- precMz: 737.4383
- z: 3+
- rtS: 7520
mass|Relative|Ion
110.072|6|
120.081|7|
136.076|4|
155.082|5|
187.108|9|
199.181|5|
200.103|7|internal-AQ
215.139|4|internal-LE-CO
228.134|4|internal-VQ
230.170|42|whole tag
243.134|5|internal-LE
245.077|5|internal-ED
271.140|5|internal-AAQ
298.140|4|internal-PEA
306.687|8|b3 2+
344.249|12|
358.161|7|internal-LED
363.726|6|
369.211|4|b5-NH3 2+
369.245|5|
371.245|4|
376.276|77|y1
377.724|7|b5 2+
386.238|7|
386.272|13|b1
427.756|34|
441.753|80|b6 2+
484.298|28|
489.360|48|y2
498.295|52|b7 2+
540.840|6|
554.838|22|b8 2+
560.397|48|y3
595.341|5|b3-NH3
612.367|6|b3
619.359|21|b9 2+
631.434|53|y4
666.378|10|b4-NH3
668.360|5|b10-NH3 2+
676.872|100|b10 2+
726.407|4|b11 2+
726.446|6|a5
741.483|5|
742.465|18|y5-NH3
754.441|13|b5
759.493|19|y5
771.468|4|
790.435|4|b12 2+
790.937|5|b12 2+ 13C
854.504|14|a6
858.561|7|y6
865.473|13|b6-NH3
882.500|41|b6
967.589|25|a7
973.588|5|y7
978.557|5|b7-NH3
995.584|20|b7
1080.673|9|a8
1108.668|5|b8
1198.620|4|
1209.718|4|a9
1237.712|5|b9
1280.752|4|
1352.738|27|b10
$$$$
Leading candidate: (+229.16)-RPEAAQLLEDVQAALK(+229.16) (confident, 99%)
Elemental formula: C92[13C]8H170N24[15N]2O29 | Theoretical neutral mass: 2209.2836 Da | Precursor error: +4.3 ppm | Protein match: Cysteine--tRNA ligase, cytoplasmic (CARS1, P49589) | Protein positions: 119-134 | Organism: Homo sapiens | Observed mass: 2209.293 Da

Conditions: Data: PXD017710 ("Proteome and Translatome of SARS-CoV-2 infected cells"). Organism of origin: Homo sapiens. Recorded for this sample: run type: fraction series; material: cells; fraction: 5. Cleavage enzyme: trypsin. Instrument: Q Exactive HF, HCD.